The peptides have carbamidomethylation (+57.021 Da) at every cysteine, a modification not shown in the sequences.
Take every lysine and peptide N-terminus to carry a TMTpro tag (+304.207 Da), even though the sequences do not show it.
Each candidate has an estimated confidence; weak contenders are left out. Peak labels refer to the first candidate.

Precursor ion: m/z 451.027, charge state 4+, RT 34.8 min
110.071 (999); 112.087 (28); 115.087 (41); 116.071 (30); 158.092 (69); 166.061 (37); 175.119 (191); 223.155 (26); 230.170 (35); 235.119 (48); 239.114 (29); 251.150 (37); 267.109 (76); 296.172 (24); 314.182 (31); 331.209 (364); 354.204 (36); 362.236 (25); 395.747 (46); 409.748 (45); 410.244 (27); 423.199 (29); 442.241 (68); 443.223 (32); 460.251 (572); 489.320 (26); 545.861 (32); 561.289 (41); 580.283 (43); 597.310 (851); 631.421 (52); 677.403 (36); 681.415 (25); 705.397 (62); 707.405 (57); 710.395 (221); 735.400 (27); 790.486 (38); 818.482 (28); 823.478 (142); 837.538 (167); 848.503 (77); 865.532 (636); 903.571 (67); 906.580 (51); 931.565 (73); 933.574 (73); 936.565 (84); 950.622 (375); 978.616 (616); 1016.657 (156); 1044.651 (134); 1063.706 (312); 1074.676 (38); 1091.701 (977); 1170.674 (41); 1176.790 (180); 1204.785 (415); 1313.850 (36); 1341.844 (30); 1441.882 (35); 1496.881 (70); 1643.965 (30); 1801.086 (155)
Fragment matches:
175.119,y1
331.209,y3
460.251,y4
597.310,y5
710.395,y6
823.478,y7
936.565,y8
1170.674,y10
362.236,b1
631.421,b3
865.532,b5
978.616,b6
1091.701,b7
1204.785,b8
1341.844,b9
158.092,y1-NH3
314.182,y3-NH3
442.241,y4-H2O
443.223,y4-NH3
580.283,y5-NH3
848.503,b5-NH3
1074.676,b7-NH3
837.538,a5
950.622,a6
1063.706,a7
1176.790,a8
1313.850,a9
1801.086,precursor
223.155,int(HL-CO)
235.119,int(PH)
239.114,int(HE-CO)
251.150,int(HL)
267.109,int(HE)
423.199,int(HEGV)
110.071,Imm-H
112.087,Imm-R-NH3
Sequences that fit:
* GLRPHLLIHEGVR (99%)
Calculated mass: 1800.0807 Da | Backbone bonds with an ion: 9 of 12

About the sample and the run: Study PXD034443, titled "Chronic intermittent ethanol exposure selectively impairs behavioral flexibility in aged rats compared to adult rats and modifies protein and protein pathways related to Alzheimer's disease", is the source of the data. Taxon: Rattus norvegicus. Conditions of this sample: material: hippocampus; time: aged (70 weeks old at start); tmt mix: ethanol gavage and water gavage rats; fraction: 12. Digest: trypsin. These spectra were measured on Q Exactive HF.